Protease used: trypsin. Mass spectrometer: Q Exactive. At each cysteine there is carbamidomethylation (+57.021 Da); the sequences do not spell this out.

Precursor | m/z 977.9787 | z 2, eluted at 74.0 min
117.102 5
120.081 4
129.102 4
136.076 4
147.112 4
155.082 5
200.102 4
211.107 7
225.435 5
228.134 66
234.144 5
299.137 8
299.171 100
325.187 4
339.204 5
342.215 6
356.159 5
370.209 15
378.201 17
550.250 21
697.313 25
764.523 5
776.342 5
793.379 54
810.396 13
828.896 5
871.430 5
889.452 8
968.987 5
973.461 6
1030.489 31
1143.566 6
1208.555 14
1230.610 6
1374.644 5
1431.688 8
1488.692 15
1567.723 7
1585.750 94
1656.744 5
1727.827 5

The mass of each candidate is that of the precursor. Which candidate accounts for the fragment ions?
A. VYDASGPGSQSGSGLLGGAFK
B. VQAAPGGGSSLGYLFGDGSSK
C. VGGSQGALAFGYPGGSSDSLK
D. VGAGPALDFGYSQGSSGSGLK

VQAAPGGGSSLGYLFGDGSSK, option B.

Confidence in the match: very high
Marked peaks: 120.081 imm. F; 129.102 y1-H2O; 136.076 imm. Y; 147.112 y1; 155.082 internal PG; 200.102 internal QA; 211.107 b2-NH3; 228.134 b2; 234.144 y2; 299.171 b3; 342.215 a4; 356.159 internal PGGGS; 370.209 b4; 378.201 y4; 550.250 y6; 697.313 y7; 793.379 y17(2+); 810.396 y8; 828.896 y18(2+); 968.987 precursor-H2O(2+); 973.461 y9; 1030.489 y10; 1143.566 y11; 1230.610 y12; 1374.644 y14; 1431.688 y15; 1488.692 y16; 1567.723 y17-H2O; 1585.750 y17; 1727.827 y19